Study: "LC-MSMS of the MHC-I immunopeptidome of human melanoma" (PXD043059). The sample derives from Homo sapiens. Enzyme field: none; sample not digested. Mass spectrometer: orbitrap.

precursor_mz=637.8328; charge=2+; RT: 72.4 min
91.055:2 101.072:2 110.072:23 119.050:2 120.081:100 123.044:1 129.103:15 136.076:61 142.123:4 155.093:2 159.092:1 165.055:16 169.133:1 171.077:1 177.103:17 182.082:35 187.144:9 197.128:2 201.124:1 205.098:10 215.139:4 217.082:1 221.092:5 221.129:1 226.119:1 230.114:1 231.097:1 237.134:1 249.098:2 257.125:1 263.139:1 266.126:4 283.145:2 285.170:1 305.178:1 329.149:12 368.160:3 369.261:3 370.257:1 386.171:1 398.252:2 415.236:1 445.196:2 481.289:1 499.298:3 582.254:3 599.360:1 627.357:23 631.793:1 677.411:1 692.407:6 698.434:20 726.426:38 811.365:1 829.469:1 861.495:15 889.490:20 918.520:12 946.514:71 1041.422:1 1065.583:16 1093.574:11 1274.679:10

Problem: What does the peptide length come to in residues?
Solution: 10 residues long.

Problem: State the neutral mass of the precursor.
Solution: Subtract 1.00728 from the m/z and multiply the result by 2: 1273.651 Da.

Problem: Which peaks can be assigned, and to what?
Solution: 120.081 imm. F, 946.514 b8, 136.076 imm. Y, 726.426 b6, 182.082 y1, 627.357 b5, 889.490 b7, 698.434 a6, 177.103 internal GF-CO, 1065.583 a9, 861.495 a7, 329.149 y2, 918.520 a8, 1093.574 b9, 205.098 internal GF, 187.144 internal IT-CO, 221.092 internal YG, 215.139 internal IT, 368.160 y3-H2O, 499.298 b4, 398.252 b3, 101.072 imm. Q, 197.128 internal IT-H2O, 263.139 internal VY, 370.257 a3, 599.360 a5, 305.178 b5-H2O++, 386.171 y3, 230.114 internal TQ, 285.170 b2, 481.289 b4-H2O

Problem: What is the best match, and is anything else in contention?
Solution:
1. RQITQVYGFY - 99%

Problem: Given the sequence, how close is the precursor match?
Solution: The theoretical value, m/z 637.8300, yields a relative error of +4.3 ppm.

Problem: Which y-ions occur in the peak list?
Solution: y1, y2 and y3.

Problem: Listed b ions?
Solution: b2, b3, b4, b5, b6, b7, b8 and b9.